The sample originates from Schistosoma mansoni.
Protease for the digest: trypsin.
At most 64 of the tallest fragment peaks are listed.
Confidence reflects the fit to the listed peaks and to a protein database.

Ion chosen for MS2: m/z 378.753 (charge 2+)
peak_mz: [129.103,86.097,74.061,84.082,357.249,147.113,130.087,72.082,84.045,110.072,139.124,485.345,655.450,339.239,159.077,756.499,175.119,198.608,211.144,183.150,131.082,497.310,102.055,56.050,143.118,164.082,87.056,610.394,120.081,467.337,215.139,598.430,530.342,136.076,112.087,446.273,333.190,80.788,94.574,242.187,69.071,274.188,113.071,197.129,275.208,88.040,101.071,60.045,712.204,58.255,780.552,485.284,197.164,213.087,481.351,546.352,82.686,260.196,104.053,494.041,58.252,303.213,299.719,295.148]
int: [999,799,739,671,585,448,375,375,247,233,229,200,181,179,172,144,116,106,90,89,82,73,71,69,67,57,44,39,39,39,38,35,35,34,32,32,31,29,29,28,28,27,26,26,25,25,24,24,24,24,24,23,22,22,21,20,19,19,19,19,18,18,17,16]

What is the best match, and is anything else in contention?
{"TGLKPIK": "99%"}

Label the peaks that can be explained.
y1 147.113
y2 260.196
y3 357.249
y4 485.345
y5 598.430
y5(2+) 299.719
y6 655.450
b2 159.077
b5 497.310
b6 610.394
y1-H2O 129.103
y1-NH3 130.087
y2-H2O 242.187
y3-H2O 339.239
y4-H2O 467.337
a1 74.061
a2 131.082
precursor 756.499
int PI-CO 183.150
int PI 211.144
Imm-K-NH3 84.082
Imm-L/I 86.097

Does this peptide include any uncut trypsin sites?
No site was missed.